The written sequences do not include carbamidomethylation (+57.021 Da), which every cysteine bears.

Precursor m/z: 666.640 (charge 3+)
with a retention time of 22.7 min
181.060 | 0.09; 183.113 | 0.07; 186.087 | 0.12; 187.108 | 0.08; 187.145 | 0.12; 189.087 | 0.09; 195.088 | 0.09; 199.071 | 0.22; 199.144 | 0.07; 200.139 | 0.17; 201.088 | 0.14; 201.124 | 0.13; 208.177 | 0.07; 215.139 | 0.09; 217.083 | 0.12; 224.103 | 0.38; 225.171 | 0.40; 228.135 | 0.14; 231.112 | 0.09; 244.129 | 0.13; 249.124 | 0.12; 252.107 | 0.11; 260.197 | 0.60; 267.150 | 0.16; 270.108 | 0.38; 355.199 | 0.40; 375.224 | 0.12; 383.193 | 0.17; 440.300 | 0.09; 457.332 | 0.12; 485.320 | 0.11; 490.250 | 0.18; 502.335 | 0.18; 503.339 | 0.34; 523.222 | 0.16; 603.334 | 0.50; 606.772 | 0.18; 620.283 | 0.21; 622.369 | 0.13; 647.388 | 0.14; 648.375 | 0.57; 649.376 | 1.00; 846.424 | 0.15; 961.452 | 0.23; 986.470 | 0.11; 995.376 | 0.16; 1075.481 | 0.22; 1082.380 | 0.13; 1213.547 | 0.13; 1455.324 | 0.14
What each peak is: y2+ +LK at 260.197, y3+ +D at 375.224, y4+ +D at 490.250, y5+ +I at 603.334, y8+ +GAD at 846.424, y9+ +D at 961.452, y10+ +N at 1075.481, y11++ +H at 606.772, b2+ +ES at 217.083, b2-H2O+ at 199.071, b3-H2O+ at 270.108, b4-H2O+ at 383.193, a2+ at 189.087
Best candidate: ESAIANAEHNDGADIDDLK
ID confidence: very strong
Modified residues: none | Molecular formula: C81H128N24O35 | Calculated mass: 1996.8974 Da | Matched intensity: 31% | Bonds covered: 9 of 18 | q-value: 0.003 | Neutral mass: 1996.898 Da | Stretches of unproven order: E1-S2, A3-E8, G12-D14, L18-K19

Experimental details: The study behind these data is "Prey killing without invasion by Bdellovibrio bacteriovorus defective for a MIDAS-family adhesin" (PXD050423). Conditions of this sample: organism: Escherichia coli prey with Bdellovibrio bacteriovorus predator; strain: B. bacteriovorus HD100 Δbd0875 on E. coli S17-1; material: empty bdelloplasts enriched by Percoll gradient; genotype: predator deletion of bd0875 (MIDAS adhesin). The protease here was trypsin. MS2 spectra: HCD, acquired on Q Exactive.